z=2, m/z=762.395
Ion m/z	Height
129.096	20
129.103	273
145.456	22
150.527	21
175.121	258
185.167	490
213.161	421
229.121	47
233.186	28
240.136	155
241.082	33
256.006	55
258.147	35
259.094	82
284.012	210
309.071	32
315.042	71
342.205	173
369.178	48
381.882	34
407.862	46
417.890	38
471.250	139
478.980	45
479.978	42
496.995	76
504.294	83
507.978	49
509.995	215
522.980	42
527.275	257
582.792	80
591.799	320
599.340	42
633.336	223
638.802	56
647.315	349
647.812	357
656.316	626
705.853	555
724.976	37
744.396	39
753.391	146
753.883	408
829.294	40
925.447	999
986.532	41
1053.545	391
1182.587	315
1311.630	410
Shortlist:
  IVEEKYEENSKR (secure)
Modifications: none | Formula: C65H106N18O24 | Calculated mass: 1522.7627 Da | Bonds covered: 8 of 11 | Protein: Serine/threonine-protein kinase Nek11 (NEK11, Q8NG66) | Taxon: Homo sapiens | Measured neutral mass: 1522.775 Da
Explained peaks: 175.121 y1, 185.167 a2, 213.161 b2, 229.121 internal VE, 240.136 internal EK-H2O, 241.082 internal EE-H2O, 258.147 internal EK, 259.094 internal EE, 342.205 b3, 471.250 b4, 504.294 y4, 527.275 y8²⁺, 582.792 y9-H2O²⁺, 591.799 y9²⁺, 599.340 b5, 633.336 y5, 647.315 y10-H2O²⁺, 647.812 y10-H2O²⁺+i, 656.316 y10²⁺, 705.853 y11²⁺, 744.396 b6-H2O, 753.391 precursor-H2O²⁺, 753.883 precursor-NH3²⁺, 925.447 y7, 1053.545 y8, 1182.587 y9, 1311.630 y10

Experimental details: Species of origin: Homo sapiens. Proteins were proteolysed with trypsin. The fragmentation method was HCD.